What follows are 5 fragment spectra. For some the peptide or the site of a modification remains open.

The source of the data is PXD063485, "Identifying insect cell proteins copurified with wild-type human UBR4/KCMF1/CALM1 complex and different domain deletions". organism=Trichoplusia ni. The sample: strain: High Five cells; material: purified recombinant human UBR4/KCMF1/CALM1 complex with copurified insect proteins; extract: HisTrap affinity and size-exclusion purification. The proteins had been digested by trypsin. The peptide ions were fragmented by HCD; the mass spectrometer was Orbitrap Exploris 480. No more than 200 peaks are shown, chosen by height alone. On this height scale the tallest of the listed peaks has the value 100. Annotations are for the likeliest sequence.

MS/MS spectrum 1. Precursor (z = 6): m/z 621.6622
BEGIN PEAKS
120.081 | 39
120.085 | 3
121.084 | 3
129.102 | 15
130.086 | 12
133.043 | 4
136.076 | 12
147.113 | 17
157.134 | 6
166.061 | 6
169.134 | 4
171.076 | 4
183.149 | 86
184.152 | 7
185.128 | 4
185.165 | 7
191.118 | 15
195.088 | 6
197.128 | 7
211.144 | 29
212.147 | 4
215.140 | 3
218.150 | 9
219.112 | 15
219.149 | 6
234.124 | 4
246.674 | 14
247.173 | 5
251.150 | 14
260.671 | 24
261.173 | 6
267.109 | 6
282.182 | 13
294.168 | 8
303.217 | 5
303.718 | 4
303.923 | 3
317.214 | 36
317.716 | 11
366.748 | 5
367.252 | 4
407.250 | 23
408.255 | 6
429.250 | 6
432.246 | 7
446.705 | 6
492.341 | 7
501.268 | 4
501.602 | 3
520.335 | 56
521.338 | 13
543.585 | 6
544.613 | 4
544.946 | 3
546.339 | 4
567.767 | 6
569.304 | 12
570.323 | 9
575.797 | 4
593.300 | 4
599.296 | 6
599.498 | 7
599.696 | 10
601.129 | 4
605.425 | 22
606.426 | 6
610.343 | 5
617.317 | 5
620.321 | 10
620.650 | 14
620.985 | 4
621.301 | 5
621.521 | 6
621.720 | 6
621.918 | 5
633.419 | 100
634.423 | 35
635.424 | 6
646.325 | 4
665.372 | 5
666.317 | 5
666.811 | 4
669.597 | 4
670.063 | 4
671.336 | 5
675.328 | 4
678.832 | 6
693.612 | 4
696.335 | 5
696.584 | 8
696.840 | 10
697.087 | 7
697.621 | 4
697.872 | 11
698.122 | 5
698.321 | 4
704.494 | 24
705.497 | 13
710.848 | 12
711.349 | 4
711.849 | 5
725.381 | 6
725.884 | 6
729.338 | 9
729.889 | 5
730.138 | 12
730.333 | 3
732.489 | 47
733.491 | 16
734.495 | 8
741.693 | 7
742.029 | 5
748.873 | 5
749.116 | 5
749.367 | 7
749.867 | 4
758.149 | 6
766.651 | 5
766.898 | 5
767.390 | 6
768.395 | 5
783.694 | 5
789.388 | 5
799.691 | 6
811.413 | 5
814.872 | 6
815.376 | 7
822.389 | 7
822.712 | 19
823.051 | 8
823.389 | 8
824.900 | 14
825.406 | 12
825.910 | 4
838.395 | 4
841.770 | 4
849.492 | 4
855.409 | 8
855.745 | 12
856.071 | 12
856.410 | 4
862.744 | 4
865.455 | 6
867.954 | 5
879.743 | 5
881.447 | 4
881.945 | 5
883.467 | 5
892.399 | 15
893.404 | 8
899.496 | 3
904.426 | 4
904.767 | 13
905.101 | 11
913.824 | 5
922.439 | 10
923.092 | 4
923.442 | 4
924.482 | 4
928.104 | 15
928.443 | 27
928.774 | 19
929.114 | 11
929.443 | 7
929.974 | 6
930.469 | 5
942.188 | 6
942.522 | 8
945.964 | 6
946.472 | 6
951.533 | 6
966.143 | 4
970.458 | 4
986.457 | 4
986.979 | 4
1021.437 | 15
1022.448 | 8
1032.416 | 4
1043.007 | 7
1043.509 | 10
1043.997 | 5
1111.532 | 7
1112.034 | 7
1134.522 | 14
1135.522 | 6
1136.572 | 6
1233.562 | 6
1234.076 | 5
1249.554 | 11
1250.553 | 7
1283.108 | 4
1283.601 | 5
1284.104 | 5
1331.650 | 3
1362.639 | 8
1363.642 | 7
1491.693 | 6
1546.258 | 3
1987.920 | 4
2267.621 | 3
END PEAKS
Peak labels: y1 +K at 147.113; y2 +A at 218.150; y4 +DV at 432.246; y5 +H at 569.304; y6 +C[Carbamidomethyl] at 729.338; y7 +Y at 892.399; y7 2+ at 446.705; y8 +E at 1021.437; y9 +I at 1134.522; y9 2+ at 567.767; y10 +D at 1249.554; y11 +L at 1362.639; y12 +E at 1491.693; y13 2+ +H at 814.872; y13 3+ at 543.585; y16 2+ +ETL at 986.457; y17 2+ +I at 1043.007; y18 2+ +H at 1111.532; y20 3+ +NE at 822.389; y21 3+ +V at 855.409; y22 3+ +F at 904.426; y23 3+ +A at 928.104; y26 2+ +VPI at 1546.258; b2 +RH at 294.168; b3 +I at 407.250; b4 +I at 520.335; b4 2+ at 260.671; b5 +L at 633.419; b6 +V at 732.489; b6 2+ at 366.748; b28 3+ at 1136.572; y1-H2O at 129.102; y1-NH3 at 130.086; a4 at 492.341; a5 at 605.425; a6 at 704.494; int IA-CO at 157.134; int VP-CO at 169.134; int PI-CO at 183.149; int IA at 185.128; int AF-CO at 191.118; int VP at 197.128; int PI at 211.144; int TL at 215.140; int AF at 219.112; int HI at 251.150; int EH at 267.109; int PIA at 282.182; int PIAF at 429.250; immonium F at 120.081; immonium C(cam) at 133.043; immonium Y at 136.076; immonium F 13C at 121.084; int PI-CO 13C at 184.152; int PI 13C at 212.147; b4 2+ 13C at 261.173; b6 2+ 13C at 367.252; b3 13C at 408.255; b4 13C at 521.338; a5 13C at 606.426; b5 13C at 634.423; b5 13C2 at 635.424; a6 13C at 705.497; b6 13C at 733.491; b6 13C2 at 734.495; y13 2+ 13C at 815.376; y21 3+ 13C at 855.745; y7 13C at 893.404; y22 3+ 13C at 904.767; y22 3+ 13C2 at 905.101; y23 3+ 13C at 928.443; y23 3+ 13C2 at 928.774; y23 3+ 13C3 at 929.114; y8 13C at 1022.448; y17 2+ 13C at 1043.509; y18 2+ 13C at 1112.034; y9 13C at 1135.522; y10 13C at 1250.553; y11 13C at 1363.642
Proposed peptide: RHIILVPIAFVNEHIETLHELDIEYC[Carbamidomethyl]HDVAK as its M+1 isotope
Match probability: 0.85
Close rivals: RHIILVPIAFVN[Deamidated]EHIETLHELDIEYC[Carbamidomethyl]HDVAK [0.10]
Molecular formula: C169H263N45O48S
Intensity explained: 60%

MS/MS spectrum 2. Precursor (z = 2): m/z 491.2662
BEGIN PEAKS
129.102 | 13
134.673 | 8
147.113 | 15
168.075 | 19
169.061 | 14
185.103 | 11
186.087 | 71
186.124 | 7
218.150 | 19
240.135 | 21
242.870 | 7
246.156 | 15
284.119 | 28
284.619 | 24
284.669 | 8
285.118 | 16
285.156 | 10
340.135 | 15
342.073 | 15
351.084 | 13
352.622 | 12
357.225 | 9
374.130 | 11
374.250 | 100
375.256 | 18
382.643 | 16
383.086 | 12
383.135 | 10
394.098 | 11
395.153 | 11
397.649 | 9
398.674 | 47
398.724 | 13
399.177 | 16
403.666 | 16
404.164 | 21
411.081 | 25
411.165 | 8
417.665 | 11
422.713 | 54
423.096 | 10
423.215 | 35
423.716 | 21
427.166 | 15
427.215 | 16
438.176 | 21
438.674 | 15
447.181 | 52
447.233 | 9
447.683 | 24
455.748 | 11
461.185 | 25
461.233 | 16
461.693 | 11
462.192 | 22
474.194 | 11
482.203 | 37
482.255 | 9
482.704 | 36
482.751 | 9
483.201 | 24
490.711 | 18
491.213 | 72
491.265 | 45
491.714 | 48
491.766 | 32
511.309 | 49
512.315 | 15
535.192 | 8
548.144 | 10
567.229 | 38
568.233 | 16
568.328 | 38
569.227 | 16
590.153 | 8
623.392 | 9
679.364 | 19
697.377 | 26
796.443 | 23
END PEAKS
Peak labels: y1 +K at 147.113; y2 +A at 218.150; y3 +R at 374.250; y4 +H[Carbamidomethyl] at 568.328; y4 2+ at 284.669; y5 +E at 697.377; y6 +V at 796.443; y6 2+ at 398.724; y7 2+ +N at 455.748; b2 +AN at 186.087; b3 +V at 285.156; y1-H2O at 129.102; y3-NH3 at 357.225; y5-H2O at 679.364; y7-NH3 2+ at 447.233; b2-H2O at 168.075; b2-NH3 at 169.061; prec-H2O 2+ at 482.255; prec-NH3 2+ at 482.751; prec 2+ at 491.265; y3 13C at 375.256; prec 2+ 13C at 491.766
Proposed peptide: ANVEH[Carbamidomethyl]RAK
Match probability: 0.70

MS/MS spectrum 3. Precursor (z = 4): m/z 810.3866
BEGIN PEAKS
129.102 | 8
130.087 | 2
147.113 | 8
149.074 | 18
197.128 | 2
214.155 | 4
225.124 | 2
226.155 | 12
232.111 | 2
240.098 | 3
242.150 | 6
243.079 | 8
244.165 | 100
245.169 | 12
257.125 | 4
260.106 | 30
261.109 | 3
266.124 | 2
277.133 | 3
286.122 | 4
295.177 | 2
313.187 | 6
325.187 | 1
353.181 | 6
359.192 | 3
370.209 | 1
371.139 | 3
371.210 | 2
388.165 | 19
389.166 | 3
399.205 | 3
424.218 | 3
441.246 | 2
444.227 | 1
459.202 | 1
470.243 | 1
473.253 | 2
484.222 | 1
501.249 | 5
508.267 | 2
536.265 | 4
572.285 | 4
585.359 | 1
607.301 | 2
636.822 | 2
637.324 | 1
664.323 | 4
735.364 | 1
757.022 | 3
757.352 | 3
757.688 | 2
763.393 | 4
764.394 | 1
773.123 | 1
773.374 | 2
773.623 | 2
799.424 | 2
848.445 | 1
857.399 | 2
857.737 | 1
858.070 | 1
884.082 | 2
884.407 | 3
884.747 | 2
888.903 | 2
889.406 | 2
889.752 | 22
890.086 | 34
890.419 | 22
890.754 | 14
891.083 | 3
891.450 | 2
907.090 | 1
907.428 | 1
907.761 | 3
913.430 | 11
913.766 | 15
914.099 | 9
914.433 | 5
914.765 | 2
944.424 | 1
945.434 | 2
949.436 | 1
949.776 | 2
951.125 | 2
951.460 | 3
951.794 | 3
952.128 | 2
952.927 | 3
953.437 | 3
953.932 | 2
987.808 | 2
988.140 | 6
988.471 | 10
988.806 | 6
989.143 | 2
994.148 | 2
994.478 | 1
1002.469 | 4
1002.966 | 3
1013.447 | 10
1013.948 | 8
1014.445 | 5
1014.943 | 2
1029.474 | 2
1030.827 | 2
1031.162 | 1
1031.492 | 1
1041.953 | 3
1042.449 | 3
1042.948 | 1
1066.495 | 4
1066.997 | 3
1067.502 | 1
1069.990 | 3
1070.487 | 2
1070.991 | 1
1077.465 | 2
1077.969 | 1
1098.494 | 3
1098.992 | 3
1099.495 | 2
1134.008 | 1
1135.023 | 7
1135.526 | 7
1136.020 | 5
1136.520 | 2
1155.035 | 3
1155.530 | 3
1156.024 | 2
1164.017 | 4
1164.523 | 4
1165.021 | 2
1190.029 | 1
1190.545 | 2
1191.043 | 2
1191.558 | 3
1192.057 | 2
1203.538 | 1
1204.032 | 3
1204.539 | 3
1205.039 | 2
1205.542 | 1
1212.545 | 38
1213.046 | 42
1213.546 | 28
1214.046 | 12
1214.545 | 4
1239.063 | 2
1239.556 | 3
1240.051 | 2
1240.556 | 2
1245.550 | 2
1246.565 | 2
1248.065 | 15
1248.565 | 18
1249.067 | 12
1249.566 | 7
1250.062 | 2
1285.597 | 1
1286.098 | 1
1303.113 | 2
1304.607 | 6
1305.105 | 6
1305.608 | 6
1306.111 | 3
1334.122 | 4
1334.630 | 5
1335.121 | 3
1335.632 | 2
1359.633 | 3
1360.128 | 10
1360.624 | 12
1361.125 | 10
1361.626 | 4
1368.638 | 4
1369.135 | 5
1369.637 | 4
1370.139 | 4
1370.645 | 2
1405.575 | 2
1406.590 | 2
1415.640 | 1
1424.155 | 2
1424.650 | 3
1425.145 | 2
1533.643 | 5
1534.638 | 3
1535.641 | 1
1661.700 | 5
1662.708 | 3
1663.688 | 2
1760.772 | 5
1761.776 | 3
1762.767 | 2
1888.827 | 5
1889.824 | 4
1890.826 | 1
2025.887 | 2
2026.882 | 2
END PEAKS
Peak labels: y1 +K at 147.113; y2 +P at 244.165; y3 +D at 359.192; y5 +II at 585.359; y11 2+ at 636.822; y16 2+ at 888.903; y17 2+ +Q at 952.927; y18 2+ +V at 1002.469; y19 2+ +Q at 1066.495; y20 2+ +H at 1135.023; y20 3+ at 757.022; y23 2+ +GMI at 1285.597; y24 2+ +P at 1334.122; y24 3+ at 889.752; y25 3+ +A at 913.430; y26 3+ +L at 951.125; b2 +MQ at 260.106; b3 +Q at 388.165; b4 +L at 501.249; b5 +A at 572.285; b8 +PGM at 857.399; y1-H2O at 129.102; y1-NH3 at 130.087; y2-H2O at 226.155; y9-NH3 2+ at 470.243; y17-NH3 2+ at 944.424; b2-NH3 at 243.079; b3-NH3 at 371.139; b4-NH3 at 484.222; a2 at 232.111; a4 at 473.253; int QL-CO at 214.155; int QL at 242.150; int QQ at 257.125; int HQ at 266.124; int PGM at 286.122; int QLA at 313.187; int QQL at 370.209; int PGMI at 399.205; int QQLA at 441.246; int PGMIH at 536.265; int PGMIHQ at 664.323; y2 13C at 245.169; b2 13C at 261.109; b3 13C at 389.166; y11 2+ 13C at 637.324; y20 3+ 13C at 757.352; y20 3+ 13C2 at 757.688; y16 2+ 13C at 889.406; y24 3+ 13C at 890.086; y24 3+ 13C2 at 890.419; y24 3+ 13C3 at 890.754; y25 3+ 13C at 913.766; y25 3+ 13C2 at 914.099; y25 3+ 13C3 at 914.433; y26 3+ 13C at 951.460; y26 3+ 13C2 at 951.794; y26 3+ 13C3 at 952.128; y17 2+ 13C at 953.437; y17 2+ 13C2 at 953.932; y18 2+ 13C at 1002.966; y19 2+ 13C at 1066.997; y19 2+ 13C2 at 1067.502; y20 2+ 13C at 1135.526; y20 2+ 13C2 at 1136.020; y20 2+ 13C3 at 1136.520; y23 2+ 13C at 1286.098; y24 2+ 13C at 1334.630; y24 2+ 13C2 at 1335.121; y24 2+ 13C3 at 1335.632
Proposed peptide: MQQLAPGMIHQVQGAC[Carbamidomethyl]SEC[Carbamidomethyl]RGQGEIIDPK
Match probability: 0.99
Molecular formula: C133H220N42O44S4
Error: +0.7 ppm
Intensity explained: 47%

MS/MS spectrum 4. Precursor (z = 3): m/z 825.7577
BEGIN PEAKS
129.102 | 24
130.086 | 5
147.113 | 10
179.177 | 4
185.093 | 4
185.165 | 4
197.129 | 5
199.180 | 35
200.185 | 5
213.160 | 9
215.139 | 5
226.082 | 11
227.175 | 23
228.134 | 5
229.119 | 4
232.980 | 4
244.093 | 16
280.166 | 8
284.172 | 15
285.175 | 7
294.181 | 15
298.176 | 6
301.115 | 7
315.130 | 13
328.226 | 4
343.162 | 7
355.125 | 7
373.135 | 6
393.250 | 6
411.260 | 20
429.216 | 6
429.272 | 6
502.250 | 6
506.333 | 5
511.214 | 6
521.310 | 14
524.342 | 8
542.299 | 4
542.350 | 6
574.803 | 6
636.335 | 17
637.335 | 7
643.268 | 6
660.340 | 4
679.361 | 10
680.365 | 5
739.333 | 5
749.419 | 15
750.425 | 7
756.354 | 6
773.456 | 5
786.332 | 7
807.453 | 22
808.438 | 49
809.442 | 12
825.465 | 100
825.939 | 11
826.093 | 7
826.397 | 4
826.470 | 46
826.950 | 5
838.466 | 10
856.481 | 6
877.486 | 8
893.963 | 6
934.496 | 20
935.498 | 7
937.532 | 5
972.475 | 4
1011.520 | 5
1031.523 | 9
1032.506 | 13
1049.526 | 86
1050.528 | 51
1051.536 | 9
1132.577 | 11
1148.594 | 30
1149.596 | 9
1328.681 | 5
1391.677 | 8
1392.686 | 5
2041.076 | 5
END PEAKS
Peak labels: y1 +K at 147.113; y2 +F at 294.181; y4 +NI at 521.310; y5 +D at 636.335; y6 +L at 749.419; y7 +Q at 877.486; y8 +G at 934.496; y9 +N[Deamidated] at 1049.526; y10 +V at 1148.594; y10 2+ at 574.803; y12 +NE at 1391.677; b2 +LL at 227.175; b3 +T at 328.226; b4 +T at 429.272; b5 +I at 542.350; b8 +GEQ at 856.481; y1-H2O at 129.102; y1-NH3 at 130.086; y9-H2O at 1031.523; y9-NH3 at 1032.506; b4-H2O at 411.260; b5-H2O at 524.342; b8-H2O at 838.466; b9-H2O at 937.532; a2 at 199.180; int LT-H2O at 197.129; int LT at 215.139; int EN-H2O at 226.082; int QV at 228.134; int VE at 229.119; int EN at 244.093; int N[Deamidated]GQ at 301.115; int GEQ at 315.130; int VEN at 343.162; int ENE-H2O at 355.125; int ENE at 373.135; a2 13C at 200.185; y5 13C at 637.335; y6 13C at 750.425; y8 13C at 935.498; y9 13C at 1050.528; y9 13C2 at 1051.536; y10 13C at 1149.596; y12 13C at 1392.686
Proposed peptide: LLTTIGEQVENEVN[Deamidated]GQLDNIFK
Match probability: 0.99
Molecular formula: C108H175N27O39
Error: -1.1 ppm
Intensity explained: 58%

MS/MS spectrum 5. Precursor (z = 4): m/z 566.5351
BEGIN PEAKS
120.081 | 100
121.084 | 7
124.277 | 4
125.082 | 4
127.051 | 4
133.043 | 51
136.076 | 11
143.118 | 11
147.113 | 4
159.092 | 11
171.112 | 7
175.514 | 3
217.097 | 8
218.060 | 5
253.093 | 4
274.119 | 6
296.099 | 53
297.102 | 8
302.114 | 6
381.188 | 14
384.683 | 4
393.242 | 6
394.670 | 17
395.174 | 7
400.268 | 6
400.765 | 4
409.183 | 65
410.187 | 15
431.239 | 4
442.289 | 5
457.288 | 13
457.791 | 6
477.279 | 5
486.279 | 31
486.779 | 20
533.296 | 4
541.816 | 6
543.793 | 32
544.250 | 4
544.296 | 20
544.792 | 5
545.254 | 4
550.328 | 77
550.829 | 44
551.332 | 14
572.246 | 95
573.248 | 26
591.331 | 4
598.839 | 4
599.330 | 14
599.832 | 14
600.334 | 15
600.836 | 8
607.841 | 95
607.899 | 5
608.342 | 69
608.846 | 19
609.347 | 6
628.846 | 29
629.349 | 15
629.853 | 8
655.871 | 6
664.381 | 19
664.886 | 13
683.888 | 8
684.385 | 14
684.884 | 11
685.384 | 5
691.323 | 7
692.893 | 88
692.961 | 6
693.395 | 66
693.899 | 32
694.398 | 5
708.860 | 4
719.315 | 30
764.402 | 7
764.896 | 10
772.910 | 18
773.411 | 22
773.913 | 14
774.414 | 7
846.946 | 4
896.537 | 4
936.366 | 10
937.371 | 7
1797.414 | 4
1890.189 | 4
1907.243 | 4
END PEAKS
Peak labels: y1 +K at 147.113; y6 2+ at 400.268; y7 2+ +N at 457.288; y8 2+ +W at 550.328; y9 2+ +D at 607.841; y10 2+ +L at 664.381; y11 2+ +G at 692.893; y12 2+ +C[Carbamidomethyl] at 772.910; b2 +[Carbamyl]-DH at 296.099; b3 +I at 409.183; b4 +Y at 572.246; b5 +F at 719.315; b7 +C[Carbamidomethyl]G at 936.366; y3-NH3 at 442.289; y7-NH3 at 896.537; y8-NH3 2+ at 541.816; y9-H2O 2+ at 598.839; y9-NH3 2+ at 599.330; y10-NH3 2+ at 655.871; y11-H2O 2+ at 683.888; y11-NH3 2+ at 684.385; y12-NH3 2+ at 764.402; a3 at 381.188; a4 at 544.250; a5 at 691.323; int GL-CO at 143.118; int GL at 171.112; int C[Carbamidomethyl]G at 218.060; int DW-CO at 274.119; int DW at 302.114; immonium F at 120.081; immonium C(cam) at 133.043; immonium Y at 136.076; immonium W at 159.092; immonium F 13C at 121.084; b2 13C at 297.102; b3 13C at 410.187; y7 2+ 13C at 457.791; y8 2+ 13C at 550.829; y8 2+ 13C2 at 551.332; b4 13C at 573.248; y9-NH3 2+ 13C at 599.832; y9-NH3 2+ 13C2 at 600.334; y9-NH3 2+ 13C3 at 600.836; y9 2+ 13C at 608.342; y9 2+ 13C2 at 608.846; y9 2+ 13C3 at 609.347; y10 2+ 13C at 664.886; y11-NH3 2+ 13C at 684.884; y11-NH3 2+ 13C2 at 685.384; y11 2+ 13C at 693.395; y11 2+ 13C2 at 693.899; y11 2+ 13C3 at 694.398; y12 2+ 13C at 773.411; y12 2+ 13C2 at 773.913; y12 2+ 13C3 at 774.414; b7 13C at 937.371
Proposed peptide: [Carbamyl]-DHIYFC[Carbamidomethyl]GLDWNNLLRRK
Match probability: 0.85
Molecular formula: C101H151N31O27S
Error: -0.2 ppm
Intensity explained: 82%